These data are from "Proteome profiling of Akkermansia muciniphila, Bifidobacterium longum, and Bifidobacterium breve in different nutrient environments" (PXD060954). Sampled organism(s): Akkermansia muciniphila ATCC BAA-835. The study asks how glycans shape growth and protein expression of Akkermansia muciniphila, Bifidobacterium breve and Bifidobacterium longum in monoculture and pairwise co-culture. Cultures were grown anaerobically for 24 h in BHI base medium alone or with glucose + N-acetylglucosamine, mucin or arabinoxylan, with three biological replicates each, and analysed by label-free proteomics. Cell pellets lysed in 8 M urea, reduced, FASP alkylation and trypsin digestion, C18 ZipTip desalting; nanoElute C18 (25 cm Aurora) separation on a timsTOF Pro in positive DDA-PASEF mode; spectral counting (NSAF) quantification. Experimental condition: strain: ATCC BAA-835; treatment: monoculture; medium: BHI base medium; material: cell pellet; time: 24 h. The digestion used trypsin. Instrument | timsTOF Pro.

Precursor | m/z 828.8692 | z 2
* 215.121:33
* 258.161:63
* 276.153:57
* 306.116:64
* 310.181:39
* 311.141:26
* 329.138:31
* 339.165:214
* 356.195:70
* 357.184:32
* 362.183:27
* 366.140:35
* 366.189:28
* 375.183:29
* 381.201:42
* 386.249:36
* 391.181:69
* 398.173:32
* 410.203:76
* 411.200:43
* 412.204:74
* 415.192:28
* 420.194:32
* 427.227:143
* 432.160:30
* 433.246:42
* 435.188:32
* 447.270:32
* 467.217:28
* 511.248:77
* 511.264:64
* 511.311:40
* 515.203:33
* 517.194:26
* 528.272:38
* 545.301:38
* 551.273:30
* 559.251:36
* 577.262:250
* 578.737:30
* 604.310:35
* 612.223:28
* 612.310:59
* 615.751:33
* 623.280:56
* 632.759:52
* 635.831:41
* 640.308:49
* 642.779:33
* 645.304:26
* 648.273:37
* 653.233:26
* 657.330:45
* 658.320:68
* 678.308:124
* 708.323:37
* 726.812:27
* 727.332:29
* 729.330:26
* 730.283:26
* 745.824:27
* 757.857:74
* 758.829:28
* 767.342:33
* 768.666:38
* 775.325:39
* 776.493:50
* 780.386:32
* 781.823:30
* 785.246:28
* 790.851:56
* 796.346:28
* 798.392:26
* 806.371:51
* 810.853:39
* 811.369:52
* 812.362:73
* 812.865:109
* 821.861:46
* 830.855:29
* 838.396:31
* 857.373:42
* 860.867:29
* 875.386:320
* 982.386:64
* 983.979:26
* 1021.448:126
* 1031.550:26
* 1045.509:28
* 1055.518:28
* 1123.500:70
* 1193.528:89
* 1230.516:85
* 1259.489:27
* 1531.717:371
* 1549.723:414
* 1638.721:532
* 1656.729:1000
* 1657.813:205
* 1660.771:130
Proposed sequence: no reliable match